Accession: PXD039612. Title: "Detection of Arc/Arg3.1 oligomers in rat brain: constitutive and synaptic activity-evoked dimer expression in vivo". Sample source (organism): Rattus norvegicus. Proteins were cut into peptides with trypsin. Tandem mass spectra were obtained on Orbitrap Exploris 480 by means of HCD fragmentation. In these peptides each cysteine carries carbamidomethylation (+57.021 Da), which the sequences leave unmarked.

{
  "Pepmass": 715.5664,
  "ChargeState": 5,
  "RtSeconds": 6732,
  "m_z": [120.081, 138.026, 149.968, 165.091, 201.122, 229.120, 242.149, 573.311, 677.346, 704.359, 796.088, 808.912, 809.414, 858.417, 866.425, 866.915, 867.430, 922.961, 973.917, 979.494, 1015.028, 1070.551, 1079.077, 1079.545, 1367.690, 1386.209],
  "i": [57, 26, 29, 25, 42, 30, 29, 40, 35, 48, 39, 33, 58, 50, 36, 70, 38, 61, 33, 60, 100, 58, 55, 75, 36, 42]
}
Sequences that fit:
1. M[Oxidation]ALLQMATVEEAIQALIDLHNYNLGENHHLR, low
Assignments: 1015.028 = y17²⁺ | 922.961 = y15²⁺ | 809.414 = y13²⁺ M+1 | 1070.551 = y18-NH3²⁺ | 573.311 = b5 | 866.425 = y14²⁺ | 808.912 = y13²⁺ | 229.120 = int(VE)